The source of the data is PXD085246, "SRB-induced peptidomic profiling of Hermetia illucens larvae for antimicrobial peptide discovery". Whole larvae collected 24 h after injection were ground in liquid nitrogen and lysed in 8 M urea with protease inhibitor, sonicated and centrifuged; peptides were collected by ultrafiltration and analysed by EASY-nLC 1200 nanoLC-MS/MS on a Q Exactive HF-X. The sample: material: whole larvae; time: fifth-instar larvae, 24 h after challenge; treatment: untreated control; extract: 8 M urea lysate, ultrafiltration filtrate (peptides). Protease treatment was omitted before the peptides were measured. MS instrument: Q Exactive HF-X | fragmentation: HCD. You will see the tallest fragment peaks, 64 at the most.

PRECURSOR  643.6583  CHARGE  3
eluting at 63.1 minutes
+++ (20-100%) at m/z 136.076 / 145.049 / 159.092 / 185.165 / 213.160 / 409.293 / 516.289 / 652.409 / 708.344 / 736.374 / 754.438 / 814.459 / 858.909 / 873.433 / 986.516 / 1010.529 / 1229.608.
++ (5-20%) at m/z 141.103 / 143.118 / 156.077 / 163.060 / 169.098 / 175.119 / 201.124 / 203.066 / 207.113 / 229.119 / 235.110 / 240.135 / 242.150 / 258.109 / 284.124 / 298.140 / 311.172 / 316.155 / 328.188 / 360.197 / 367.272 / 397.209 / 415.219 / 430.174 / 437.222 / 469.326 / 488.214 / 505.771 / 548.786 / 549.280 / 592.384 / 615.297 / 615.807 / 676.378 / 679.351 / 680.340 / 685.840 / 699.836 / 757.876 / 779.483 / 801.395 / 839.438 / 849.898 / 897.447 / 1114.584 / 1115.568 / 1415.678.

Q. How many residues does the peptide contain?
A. The peptide has 18 residues.

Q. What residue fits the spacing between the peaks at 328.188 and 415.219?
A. Taking the difference yields 87.031, in agreement with serine (S), residue mass 87.032.

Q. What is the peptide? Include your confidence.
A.
1. VLDSVWDQLHGYGVGGAR [confident, 99%]

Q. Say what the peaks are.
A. 136.076 [Y immonium]; 159.092 [W immonium]; 175.119 [y1]; 185.165 [a2]; 201.124 [int LD-CO]; 203.066 [int DS]; 213.160 [b2]; 229.119 [int LD]; 242.150 [int QL]; 328.188 [b3]; 360.197 [y4]; 397.209 [b4-H2O]; 415.219 [b4]; 430.174 [int WDQ]; 437.222 [y9²⁺]; 488.214 [int DSVW]; 516.289 [y6]; 549.280 [y11-NH3²⁺]; 615.297 [y12²⁺]; 679.351 [y7]; 699.836 [y13-NH3²⁺]; 708.344 [y13²⁺]; 736.374 [y8]; 757.876 [y14²⁺]; 801.395 [y15²⁺]; 849.898 [y16-H2O²⁺]; 858.909 [y16²⁺]; 873.433 [y9]; 986.516 [y10]; 1114.584 [y11]; 1229.608 [y12]; 1415.678 [y13]

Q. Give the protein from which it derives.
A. Uncharacterized protein (HERILL_LOCUS4200, A0A7R8YR31), residues 17 to 34.

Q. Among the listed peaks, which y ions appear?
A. y1, y4, y6, y7, y8, y9, y10, y11, y12, y13, y14, y15 and y16.

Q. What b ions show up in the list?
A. b2, b3 and b4.